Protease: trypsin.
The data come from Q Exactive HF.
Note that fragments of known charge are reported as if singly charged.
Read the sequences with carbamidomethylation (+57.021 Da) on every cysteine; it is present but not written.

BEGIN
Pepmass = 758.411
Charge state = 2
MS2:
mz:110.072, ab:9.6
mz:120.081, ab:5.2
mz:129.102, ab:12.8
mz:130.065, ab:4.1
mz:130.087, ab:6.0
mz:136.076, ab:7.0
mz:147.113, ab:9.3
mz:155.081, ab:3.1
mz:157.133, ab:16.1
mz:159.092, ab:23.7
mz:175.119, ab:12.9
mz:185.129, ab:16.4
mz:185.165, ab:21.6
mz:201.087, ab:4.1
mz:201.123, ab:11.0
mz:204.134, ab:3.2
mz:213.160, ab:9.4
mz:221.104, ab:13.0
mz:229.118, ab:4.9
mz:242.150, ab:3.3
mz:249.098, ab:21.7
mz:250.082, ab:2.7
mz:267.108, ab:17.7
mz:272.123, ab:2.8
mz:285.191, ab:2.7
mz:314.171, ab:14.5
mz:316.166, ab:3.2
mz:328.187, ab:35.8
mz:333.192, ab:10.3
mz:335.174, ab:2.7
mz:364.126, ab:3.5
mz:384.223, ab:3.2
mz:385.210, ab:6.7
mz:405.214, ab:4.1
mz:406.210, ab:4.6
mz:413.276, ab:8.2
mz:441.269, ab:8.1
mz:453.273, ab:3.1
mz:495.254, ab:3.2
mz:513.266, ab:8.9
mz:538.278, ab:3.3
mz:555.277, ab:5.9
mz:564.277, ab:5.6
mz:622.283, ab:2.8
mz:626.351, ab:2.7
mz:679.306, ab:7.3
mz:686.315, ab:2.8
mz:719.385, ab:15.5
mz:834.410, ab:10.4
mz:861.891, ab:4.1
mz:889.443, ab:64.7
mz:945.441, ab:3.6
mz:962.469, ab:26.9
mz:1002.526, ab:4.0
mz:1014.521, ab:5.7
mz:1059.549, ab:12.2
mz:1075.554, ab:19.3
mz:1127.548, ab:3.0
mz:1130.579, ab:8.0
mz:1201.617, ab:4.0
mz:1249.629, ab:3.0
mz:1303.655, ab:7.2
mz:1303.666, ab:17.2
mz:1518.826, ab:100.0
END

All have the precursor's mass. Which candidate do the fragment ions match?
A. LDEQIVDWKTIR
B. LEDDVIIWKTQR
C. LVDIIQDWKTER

The peptide is LVDIIQDWKTER (C).

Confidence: very high
Annotated peaks:
175.119,y1 +R
719.385,y5
834.410,y6 +D
962.469,y7 +Q
1075.554,y8 +I
538.278,y8++
1303.666,y10 +DI
213.160,b2 +LV
328.187,b3 +D
441.269,b4 +I
945.441,y7-NH3
185.165,a2
413.276,a4
159.092,W immonium